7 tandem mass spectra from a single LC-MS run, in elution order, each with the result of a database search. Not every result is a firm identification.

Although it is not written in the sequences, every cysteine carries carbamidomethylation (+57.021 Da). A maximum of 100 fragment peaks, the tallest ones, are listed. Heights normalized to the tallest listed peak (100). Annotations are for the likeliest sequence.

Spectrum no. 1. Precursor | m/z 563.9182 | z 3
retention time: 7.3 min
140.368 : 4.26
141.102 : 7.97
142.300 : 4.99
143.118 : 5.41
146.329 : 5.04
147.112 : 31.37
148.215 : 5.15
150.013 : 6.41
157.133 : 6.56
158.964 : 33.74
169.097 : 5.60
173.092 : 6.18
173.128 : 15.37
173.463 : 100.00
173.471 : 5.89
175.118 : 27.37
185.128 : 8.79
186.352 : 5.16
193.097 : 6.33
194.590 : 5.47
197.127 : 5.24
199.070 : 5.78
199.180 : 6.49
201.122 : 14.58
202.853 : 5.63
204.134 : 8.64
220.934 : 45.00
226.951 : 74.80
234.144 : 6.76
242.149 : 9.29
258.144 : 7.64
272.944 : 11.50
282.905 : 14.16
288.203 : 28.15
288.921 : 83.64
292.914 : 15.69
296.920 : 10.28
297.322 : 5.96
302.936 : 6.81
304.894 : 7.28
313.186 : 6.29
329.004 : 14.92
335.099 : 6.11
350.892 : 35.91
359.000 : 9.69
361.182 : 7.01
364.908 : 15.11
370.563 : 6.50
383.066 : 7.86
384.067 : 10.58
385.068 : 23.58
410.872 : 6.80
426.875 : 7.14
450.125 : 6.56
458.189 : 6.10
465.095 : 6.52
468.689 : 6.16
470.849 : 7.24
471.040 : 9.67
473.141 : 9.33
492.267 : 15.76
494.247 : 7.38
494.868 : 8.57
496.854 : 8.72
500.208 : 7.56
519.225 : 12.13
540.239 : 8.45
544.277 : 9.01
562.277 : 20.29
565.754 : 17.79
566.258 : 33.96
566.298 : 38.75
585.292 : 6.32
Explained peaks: no ion series assigned
Rank 1: no reliable match
Observed mass: 1688.733 Da

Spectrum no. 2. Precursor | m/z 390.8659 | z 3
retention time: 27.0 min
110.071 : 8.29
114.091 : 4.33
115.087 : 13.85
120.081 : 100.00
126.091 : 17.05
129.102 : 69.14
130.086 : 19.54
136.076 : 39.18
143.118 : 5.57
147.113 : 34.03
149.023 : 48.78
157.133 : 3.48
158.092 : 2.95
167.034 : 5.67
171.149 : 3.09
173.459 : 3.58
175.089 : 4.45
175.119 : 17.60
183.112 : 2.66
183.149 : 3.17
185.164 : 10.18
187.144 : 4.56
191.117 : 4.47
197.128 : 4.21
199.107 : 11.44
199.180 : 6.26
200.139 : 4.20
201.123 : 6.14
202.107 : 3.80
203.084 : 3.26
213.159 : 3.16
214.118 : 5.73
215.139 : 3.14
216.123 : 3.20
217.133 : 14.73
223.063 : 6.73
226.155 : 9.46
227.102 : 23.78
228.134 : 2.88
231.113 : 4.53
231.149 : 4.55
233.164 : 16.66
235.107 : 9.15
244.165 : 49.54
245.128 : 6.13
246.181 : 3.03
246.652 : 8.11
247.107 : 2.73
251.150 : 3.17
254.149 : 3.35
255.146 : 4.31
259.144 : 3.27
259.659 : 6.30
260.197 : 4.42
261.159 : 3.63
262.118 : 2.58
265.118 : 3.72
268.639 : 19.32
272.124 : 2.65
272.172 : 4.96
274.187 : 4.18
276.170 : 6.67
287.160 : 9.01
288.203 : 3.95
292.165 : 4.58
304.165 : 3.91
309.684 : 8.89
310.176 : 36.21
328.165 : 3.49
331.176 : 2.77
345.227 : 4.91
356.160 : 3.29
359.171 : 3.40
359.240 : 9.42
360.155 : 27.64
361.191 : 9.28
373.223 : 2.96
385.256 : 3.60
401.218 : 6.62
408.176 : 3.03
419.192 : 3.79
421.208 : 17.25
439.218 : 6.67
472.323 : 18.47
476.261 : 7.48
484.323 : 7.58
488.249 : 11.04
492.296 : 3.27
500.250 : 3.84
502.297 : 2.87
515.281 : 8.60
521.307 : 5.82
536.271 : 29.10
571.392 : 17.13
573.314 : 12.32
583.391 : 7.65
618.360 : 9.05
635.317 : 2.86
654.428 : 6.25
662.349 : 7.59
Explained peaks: y1 +K = 147.113; y2 +Y = 310.176; y3 +E = 439.218; y4 +P = 536.271; y4^2 = 268.639; b2 +FK = 276.170; b3 +P = 373.223; b5 +FD = 635.317; y1-H2O = 129.102; y1-NH3 = 130.086; y2-H2O = 292.165; y3-H2O = 421.208; b2-NH3 = 259.144; a3 = 345.227; PFD internal = 360.155; KPFD internal = 488.249; immonium F = 120.081; immonium Y = 136.076
Rank 1: FKPFDPEYK
Match probability: 0.90
Calculated monoisotopic mass: 1169.5757 Da | Explained intensity: 41% | Observed mass: 1169.576 Da | Stretches of unproven order: F1-K2, F4-D5

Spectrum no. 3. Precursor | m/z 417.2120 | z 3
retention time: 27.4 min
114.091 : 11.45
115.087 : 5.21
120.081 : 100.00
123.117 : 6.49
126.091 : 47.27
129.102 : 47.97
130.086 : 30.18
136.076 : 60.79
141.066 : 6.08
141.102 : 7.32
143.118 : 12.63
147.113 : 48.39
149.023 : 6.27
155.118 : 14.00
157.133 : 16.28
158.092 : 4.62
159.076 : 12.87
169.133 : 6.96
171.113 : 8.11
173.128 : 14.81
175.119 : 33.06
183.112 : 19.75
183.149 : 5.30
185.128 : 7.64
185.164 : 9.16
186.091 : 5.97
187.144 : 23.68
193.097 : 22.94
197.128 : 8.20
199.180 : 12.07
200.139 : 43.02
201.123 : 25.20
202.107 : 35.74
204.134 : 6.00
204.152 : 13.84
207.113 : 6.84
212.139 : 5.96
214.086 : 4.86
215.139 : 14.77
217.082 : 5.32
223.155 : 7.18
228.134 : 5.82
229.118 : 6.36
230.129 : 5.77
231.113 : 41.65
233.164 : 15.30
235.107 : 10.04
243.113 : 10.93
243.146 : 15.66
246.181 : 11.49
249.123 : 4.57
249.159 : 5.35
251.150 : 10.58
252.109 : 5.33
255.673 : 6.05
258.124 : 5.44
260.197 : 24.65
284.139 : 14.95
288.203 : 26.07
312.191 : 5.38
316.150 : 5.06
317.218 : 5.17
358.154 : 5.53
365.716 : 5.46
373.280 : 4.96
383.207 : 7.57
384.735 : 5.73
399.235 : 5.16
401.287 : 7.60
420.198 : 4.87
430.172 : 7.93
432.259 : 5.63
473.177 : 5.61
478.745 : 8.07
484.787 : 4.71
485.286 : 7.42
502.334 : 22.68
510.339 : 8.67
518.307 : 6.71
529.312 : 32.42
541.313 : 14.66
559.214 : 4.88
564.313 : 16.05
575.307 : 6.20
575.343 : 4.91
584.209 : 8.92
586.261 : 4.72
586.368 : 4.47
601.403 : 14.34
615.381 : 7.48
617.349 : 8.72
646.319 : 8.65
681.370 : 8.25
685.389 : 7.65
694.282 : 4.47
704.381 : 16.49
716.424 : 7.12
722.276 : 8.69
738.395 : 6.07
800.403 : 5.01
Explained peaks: y1 +K = 147.113; y2 +I = 260.197; y3 +I = 373.280; y3^2 = 187.144; y4 +H = 510.339; y4^2 = 255.673; y6^2 +GY = 365.716; y1-H2O = 129.102; y1-NH3 = 130.086; y8-H2O^2 = 478.745; b2-H2O = 258.124; b5-H2O = 559.214; b6-H2O = 722.276; b7-H2O^2 = 430.172; DGYH internal = 473.177; immonium F = 120.081; immonium Y = 136.076
Rank 1: QFEDGYHIIK
Match probability: 0.75
Observed mass: 1248.614 Da

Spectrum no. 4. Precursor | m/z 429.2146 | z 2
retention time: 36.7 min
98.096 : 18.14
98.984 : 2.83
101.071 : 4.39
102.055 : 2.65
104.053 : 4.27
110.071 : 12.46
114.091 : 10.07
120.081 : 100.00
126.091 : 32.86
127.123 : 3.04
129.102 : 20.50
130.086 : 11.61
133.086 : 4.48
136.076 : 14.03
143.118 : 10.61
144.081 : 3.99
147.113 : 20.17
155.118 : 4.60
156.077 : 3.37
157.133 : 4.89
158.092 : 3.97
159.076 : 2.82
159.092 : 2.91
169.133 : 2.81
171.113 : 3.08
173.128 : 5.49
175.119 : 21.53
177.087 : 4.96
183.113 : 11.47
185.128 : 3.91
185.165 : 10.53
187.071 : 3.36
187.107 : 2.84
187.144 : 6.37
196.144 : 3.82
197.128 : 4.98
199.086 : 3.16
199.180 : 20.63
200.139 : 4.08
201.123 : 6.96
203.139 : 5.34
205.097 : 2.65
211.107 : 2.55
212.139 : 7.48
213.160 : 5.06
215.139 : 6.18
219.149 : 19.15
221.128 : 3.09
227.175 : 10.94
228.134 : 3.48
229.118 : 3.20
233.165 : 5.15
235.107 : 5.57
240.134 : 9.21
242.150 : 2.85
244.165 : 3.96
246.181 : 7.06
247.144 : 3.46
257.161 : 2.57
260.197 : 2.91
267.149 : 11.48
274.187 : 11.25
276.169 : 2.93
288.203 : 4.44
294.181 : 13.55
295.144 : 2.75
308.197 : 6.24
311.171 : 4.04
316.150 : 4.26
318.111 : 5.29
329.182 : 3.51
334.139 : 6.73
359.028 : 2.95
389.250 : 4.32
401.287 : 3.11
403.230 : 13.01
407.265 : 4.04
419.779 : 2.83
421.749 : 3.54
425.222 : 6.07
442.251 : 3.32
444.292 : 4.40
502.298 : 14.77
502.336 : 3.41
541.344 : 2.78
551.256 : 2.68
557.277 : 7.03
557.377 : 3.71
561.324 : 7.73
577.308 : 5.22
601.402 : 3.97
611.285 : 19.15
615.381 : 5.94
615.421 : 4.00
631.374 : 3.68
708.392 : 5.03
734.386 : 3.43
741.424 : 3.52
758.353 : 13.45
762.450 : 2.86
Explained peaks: y1 +K = 147.113; y2 +F = 294.181; y3 +M = 425.222; y5 +GE = 611.285; y6 +F = 758.353; b2 +VF = 247.144; y1-H2O = 129.102; y1-NH3 = 130.086; a2 = 219.149; a3 = 276.169; GEM internal = 318.111; FGE internal = 334.139; immonium E = 102.055; immonium M = 104.053; immonium F = 120.081
Rank 1: VFGEMFK
Match probability: 0.75
Observed mass: 856.415 Da

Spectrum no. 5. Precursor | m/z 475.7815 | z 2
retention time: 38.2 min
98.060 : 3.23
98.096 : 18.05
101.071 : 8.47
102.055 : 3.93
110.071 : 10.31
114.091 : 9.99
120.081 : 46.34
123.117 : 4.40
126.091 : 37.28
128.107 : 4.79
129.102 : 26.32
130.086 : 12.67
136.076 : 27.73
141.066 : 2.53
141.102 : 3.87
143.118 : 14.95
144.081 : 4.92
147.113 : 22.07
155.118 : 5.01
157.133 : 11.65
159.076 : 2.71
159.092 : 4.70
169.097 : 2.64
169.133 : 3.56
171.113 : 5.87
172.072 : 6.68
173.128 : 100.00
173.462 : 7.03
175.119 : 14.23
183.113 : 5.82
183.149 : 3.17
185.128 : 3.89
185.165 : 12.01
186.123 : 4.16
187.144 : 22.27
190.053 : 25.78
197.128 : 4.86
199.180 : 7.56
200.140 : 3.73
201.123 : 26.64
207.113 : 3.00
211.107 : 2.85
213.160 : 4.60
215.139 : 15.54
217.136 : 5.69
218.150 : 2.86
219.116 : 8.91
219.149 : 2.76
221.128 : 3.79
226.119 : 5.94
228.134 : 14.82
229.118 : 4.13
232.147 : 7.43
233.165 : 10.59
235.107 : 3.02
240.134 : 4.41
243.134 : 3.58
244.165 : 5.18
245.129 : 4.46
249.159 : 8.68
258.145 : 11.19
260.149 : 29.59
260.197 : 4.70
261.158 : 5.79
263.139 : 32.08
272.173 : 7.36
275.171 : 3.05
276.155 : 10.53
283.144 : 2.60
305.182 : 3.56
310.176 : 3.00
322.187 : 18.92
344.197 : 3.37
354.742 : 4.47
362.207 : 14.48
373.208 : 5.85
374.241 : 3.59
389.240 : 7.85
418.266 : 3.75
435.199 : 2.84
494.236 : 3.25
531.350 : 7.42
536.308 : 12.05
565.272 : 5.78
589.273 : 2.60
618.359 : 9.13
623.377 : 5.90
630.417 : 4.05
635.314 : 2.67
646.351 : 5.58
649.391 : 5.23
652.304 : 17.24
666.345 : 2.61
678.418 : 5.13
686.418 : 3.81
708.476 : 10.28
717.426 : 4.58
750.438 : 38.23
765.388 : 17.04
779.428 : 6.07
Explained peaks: y1 +K = 147.113; y2 +E = 276.155; y3 +L = 389.240; y4 +F = 536.308; y5 +L = 649.391; y6 +T = 750.438; b2 +LS = 201.123; y1-H2O = 129.102; y1-NH3 = 130.086; y2-H2O = 258.145; b2-H2O = 183.113; a2 = 173.128; TLF-H2O internal = 344.197; TLF internal = 362.207; LFL internal = 374.241; immonium E = 102.055; immonium F = 120.081
Rank 1: LSTLFLEK
Match probability: 0.95
Calculated monoisotopic mass: 949.5484 Da | Explained intensity: 35% | Observed mass: 949.548 Da | Stretches of unproven order: L1-S2

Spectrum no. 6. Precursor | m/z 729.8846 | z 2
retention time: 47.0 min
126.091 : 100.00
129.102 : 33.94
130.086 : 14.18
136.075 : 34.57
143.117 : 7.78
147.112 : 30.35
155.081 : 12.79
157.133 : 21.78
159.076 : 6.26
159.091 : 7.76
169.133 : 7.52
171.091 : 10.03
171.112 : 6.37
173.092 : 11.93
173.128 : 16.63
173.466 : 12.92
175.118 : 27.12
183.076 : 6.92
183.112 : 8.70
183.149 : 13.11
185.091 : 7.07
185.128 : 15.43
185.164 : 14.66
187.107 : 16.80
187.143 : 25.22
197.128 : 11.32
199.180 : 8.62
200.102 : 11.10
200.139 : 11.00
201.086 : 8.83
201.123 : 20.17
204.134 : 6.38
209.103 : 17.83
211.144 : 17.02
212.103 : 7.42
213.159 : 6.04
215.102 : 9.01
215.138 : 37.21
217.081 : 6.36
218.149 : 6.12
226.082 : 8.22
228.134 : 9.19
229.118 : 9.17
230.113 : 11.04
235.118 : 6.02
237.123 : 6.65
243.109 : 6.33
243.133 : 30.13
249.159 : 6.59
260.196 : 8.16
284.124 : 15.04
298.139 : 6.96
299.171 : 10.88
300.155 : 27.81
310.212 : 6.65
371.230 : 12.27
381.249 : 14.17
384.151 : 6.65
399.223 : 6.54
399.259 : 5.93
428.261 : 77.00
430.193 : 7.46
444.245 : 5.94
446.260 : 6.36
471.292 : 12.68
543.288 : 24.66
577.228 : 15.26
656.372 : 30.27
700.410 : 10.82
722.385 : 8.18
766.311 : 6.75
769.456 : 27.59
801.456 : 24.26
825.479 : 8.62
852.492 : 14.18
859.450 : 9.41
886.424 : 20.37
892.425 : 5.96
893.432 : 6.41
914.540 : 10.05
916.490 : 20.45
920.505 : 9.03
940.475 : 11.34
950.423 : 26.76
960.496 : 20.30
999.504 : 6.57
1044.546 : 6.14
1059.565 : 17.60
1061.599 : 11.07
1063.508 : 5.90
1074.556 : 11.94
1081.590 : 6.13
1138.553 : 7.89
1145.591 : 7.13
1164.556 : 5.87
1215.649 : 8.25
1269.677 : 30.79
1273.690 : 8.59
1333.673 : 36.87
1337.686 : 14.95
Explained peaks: no ion series assigned
Rank 1: no reliable match
Observed mass: 1457.755 Da

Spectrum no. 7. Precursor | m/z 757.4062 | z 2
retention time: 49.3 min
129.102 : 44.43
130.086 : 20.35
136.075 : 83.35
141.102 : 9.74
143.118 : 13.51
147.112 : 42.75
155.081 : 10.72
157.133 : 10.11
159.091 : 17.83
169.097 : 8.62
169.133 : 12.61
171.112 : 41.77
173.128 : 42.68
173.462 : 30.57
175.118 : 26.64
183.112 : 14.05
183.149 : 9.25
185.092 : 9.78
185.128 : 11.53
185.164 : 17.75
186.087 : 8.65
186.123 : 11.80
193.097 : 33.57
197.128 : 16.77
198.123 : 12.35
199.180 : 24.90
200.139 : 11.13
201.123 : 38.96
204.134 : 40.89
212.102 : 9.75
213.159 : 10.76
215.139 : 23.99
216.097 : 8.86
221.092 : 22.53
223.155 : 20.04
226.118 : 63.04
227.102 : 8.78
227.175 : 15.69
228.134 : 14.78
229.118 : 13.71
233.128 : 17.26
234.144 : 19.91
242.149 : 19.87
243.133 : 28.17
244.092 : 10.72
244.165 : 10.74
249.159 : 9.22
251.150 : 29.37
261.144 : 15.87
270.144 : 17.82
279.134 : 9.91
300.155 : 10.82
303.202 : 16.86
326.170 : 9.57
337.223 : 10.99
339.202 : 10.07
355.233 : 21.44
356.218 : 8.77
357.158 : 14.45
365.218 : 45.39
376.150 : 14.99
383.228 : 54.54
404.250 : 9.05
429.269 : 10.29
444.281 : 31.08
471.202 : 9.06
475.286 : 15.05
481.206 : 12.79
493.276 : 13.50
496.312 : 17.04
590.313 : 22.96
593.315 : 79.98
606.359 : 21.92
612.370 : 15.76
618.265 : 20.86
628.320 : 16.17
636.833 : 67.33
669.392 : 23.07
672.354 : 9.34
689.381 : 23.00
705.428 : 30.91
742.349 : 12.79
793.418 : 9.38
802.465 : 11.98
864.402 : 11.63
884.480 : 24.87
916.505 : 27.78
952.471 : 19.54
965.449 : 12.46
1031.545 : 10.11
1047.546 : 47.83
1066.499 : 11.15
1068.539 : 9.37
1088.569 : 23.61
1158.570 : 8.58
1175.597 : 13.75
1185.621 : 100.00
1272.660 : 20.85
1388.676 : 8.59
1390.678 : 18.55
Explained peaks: no ion series assigned
Rank 1: not identified
Observed mass: 1512.798 Da

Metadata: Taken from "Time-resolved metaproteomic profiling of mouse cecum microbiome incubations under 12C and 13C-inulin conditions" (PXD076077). Mouse cecal microbial communities were incubated anaerobically in diluted medium with inulin, either unlabeled or uniformly 13C-labeled, to trace substrate assimilation into proteins by proteomic stable isotope probing. Samples were taken over a 24-hour time course (0–24 h) with biological replicates and analysed by label-free metaproteomics. The peptides result from digestion with trypsin. Precursors were fragmented using HCD; instrument: Orbitrap Fusion.